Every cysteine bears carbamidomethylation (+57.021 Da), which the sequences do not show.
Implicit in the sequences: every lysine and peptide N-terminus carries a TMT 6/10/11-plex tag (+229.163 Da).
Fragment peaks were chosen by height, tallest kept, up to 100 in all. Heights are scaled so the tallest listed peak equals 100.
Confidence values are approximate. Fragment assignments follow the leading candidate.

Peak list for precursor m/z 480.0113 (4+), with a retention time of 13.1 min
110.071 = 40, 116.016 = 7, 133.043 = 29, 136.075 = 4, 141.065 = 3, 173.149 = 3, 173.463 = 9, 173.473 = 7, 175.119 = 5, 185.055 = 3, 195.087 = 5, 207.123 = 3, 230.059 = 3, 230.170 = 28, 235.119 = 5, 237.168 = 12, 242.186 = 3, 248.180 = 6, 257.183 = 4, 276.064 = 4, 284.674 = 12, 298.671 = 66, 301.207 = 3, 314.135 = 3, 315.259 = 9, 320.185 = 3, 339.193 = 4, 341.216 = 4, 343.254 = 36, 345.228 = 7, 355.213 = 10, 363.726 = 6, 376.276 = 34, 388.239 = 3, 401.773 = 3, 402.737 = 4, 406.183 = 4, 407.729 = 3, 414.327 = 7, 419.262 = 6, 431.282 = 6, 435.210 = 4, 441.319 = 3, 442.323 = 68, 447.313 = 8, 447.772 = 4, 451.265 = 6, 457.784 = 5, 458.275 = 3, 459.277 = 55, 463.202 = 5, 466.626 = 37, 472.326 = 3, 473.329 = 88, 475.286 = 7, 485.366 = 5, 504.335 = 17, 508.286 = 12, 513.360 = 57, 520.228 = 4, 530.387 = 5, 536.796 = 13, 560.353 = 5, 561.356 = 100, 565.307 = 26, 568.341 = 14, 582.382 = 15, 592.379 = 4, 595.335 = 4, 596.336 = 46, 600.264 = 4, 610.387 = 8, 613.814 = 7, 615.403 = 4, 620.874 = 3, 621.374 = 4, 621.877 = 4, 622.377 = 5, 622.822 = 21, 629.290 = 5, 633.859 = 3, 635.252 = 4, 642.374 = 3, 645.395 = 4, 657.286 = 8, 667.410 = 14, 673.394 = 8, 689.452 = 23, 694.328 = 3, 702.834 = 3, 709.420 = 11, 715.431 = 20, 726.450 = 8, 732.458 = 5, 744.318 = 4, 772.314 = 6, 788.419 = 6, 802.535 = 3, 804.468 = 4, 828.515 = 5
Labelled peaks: 376.28 (y1 +K) | 473.33 (y2 +P) | 237.17 (y2++) | 610.39 (y3 +H) | 667.41 (y4 +G) | 804.47 (y5 +H) | 402.74 (y5++) | 451.27 (y6++ +P) | 320.19 (y7+++ +G) | 508.29 (y8++ +G) | 339.19 (y8+++) | 536.80 (y9++ +G) | 565.31 (y10++ +G) | 622.82 (y11++ +D) | 702.83 (y12++ +C) | 343.25 (b1 +I) | 442.32 (b2 +V) | 513.36 (b3 +A) | 673.39 (b4 +C) | 788.42 (b5 +D) | 592.38 (y3-H2O) | 613.81 (y11-H2O++) | 694.33 (y12-NH3++) | 315.26 (a1) | 414.33 (a2) | 485.37 (a3) | 645.40 (a4) | 195.09 (int(HG)) | 207.12 (int(PH-CO)) | 235.12 (int(PH)) | 276.06 (int(CD)) | 110.07 (imm H) | 133.04 (imm C(cam)) | 230.17 (intact tag)
Candidates: {"IVACDGGGGPHGHPK": "near certain"}
PTMs: only the fixed ones | Precursor mass error: +3.6 ppm | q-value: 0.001 | Protein: NADH-ubiquinone oxidoreductase-like protein (CTHT_0026400, G0S6J1) | Position in protein: 114-128 | Taxon: Chaetomium thermophilum | Neutral mass: 1916.016 Da | Residues whose order the peaks leave open: none

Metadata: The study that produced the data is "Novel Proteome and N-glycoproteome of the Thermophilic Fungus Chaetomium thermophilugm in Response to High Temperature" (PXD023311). The sample was taken from Thermochaetoides thermophila. Experimental condition: strain: CGMCC 3.17990; material: mycelium; medium: CCM medium; time: 3 days growth; temperature: 30, 50 and 55 °C mixed in one TMT set; fraction: 4. Digest: trypsin. Recorded with HCD fragmentation (instrument: Q Exactive Plus).